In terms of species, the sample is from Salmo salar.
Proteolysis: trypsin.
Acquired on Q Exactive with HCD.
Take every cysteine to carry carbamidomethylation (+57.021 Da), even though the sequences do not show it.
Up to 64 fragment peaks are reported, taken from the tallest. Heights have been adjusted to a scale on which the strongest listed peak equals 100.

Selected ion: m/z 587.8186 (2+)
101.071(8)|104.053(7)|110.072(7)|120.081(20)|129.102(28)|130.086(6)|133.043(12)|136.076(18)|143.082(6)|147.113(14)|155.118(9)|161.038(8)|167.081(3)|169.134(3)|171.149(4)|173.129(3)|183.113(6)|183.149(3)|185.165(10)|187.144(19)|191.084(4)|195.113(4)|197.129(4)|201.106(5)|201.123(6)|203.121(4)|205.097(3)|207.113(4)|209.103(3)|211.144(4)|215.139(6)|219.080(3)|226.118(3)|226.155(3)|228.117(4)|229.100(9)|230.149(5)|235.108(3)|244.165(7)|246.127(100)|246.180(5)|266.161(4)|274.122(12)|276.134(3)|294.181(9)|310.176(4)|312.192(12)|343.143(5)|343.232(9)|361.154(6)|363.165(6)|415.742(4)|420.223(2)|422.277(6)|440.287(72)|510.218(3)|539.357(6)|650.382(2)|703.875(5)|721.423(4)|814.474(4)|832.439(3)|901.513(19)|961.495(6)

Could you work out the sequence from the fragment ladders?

Precursor at m/z 587.8186 and 2+, hence neutral mass 1173.623 Da.

The y series goes from the C-terminus, and its starting value is water plus a proton (19.018):
y1 147.113: +128.095 = K
y2 246.180: +99.067 = V
y3 343.232: +97.052 = P
y4 440.287: +97.055 = P
y5 539.357: +99.070 = V
y7 814.474: +275.117 = a gap, perhaps F + Q, or K + M(+15.99)
y8 901.513: +87.039 = S
Between the last y ion and the whole peptide (MH+): 273.12 = a gap, perhaps C(+57.02) + L/I, or S + W

Start at 1.007 (a proton) and follow the b series from the N-terminus:
b2 274.122: +273.115 = a gap, perhaps C(+57.02) + L/I, or S + W
b3 361.154: +87.032 = S

These steps get as far as <273.115>S<275.117>VPPVK, leaving the gaps open.

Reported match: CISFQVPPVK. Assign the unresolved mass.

The gap of 273.115 is C[Carbamidomethyl]I, calculated 273.115.
The gap of 275.117 is FQ, calculated 275.127.
The peptide's calculated mass is 1173.622 Da.

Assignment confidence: 0.99
Explained peaks: {"101.071": "immonium Q", "120.081": "immonium F", "129.102": "y(1)-H2O", "130.086": "y(1)-NH3", "133.043": "a(1)", "147.113": "y(1)", "169.134": "internal VP-CO", "173.129": "internal IS-CO", "183.113": "internal IS-H2O", "195.113": "internal PP", "197.129": "internal VP", "201.123": "internal IS", "207.113": "internal SF-CO", "235.108": "internal SF", "246.127": "a(2)", "246.180": "y(2)", "274.122": "b(2)", "276.134": "internal FQ", "294.181": "internal VPP", "343.143": "b(3)-H2O", "343.232": "y(3)", "361.154": "b(3)", "363.165": "internal SFQ", "422.277": "y(4)-H2O", "440.287": "y(4)", "539.357": "y(5)", "650.382": "y(6)-NH3", "814.474": "y(7)", "901.513": "y(8)"}